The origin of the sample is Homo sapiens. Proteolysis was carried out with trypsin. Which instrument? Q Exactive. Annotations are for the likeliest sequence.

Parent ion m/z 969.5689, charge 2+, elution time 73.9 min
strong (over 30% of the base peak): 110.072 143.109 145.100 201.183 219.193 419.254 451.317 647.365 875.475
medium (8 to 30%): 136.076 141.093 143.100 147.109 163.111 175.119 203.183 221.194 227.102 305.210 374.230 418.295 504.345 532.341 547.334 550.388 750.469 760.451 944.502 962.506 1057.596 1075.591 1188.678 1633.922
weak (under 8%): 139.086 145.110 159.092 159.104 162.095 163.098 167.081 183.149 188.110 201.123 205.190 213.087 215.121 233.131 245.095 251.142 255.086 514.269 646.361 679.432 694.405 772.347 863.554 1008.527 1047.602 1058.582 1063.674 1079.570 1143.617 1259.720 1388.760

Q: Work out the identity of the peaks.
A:
y1+ +K(itraq8)	451.32
y2+ +V	550.39
y3+ +E	679.43
y4+ +A	750.47
y5+ +I	863.55
y7+ +SI	1063.67
b1+ +(itraq8)-N	419.25
b2+ +L	532.34
b3+ +D	647.37
b4+ +L	760.45
b5+ +D	875.48
b6+ +S	962.51
b7+ +I	1075.59
b8+ +I	1188.68
b9+ +A	1259.72
b10+ +E	1388.76
b6-H2O+	944.50
b7-H2O+	1057.60
b7-NH3+	1058.58
a2+	504.35
a7+	1047.60
cleaved tag	305.21

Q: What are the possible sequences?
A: (itraq8)-NLDLDSIIAEVK(itraq8) (prob. 99%)

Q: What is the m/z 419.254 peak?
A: Ion b1+ is the peak at m/z 419.254: the first residue (N), charge 1+.

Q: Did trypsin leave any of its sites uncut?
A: It has none.

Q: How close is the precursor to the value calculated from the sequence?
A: The error is -3.2 ppm, given a calculated m/z of 969.5720.